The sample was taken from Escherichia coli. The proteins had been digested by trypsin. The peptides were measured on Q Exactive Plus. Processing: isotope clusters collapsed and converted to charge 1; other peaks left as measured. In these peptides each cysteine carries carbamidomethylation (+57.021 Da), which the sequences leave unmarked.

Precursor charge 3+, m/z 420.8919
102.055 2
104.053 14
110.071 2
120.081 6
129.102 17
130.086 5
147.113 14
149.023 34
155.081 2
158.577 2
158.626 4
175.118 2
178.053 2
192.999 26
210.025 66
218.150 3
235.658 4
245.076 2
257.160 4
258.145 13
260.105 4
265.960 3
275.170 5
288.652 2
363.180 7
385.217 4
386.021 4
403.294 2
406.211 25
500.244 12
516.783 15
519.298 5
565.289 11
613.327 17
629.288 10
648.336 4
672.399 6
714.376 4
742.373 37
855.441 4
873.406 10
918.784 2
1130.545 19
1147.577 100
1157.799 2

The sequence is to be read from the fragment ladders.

Converting the precursor at m/z 420.8919 (3+) to neutral mass gives 1259.654 Da.

y ions, from the C-terminus, starting at water plus a proton (19.018):
y1 147.113: +128.095 = K
y2 275.170: +128.057 = Q
y3 406.211: +131.041 = M
y4 519.298: +113.087 = L/I
y5 648.336: +129.038 = E
y(n) 1147.577: +499.241 = an unassigned stretch
Last y ion to MH+: 113.08 = L/I

b ions read from the N-terminal end; the starting point is a proton (1.007):
b(n) 385.217: +384.210 = an unassigned stretch
b(n) 613.327: +228.110 = a gap, perhaps D + L/I, or E + V, or M + P
b(n) 742.373: +129.046 = E
b(n) 855.441: +113.068 = L/I
The whole peptide (MH+ - H2O) lies 387.21 above the last b ion, matching an unassigned stretch

Across the two ladders, b 385.217 to the complement of y 1147.577: 271.13 = a gap, perhaps D + R

Partial sequence: L{271.13}{228.110}ELMQK. L stands for leucine or isoleucine, which have the same mass.

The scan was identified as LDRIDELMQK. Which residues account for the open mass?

- DR: calculated 271.128, observed 271.13
- ID: calculated 228.111, observed 228.110
The peptide's calculated mass is 1259.654 Da.

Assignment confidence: 99%
Matched peaks:
ion	m/z
y1 +K	147.113
y2 +Q	275.170
y3 +M	406.211
y4 +L	519.298
y5 +E	648.336
y8²⁺ +RID	516.783
y9 +D	1147.577
b3 +LDR	385.217
b5 +ID	613.327
b6 +E	742.373
b7 +L	855.441
y1-H2O	129.102
y1-NH3	130.086
y2-H2O	257.160
y2-NH3	258.145
y9-NH3	1130.545
y9-H2O²⁺	565.289
b6-NH3²⁺	363.180
a6	714.376
int. DE	245.076
int. MQ	260.105
int. DRID	500.244
imm. E	102.055
imm. M	104.053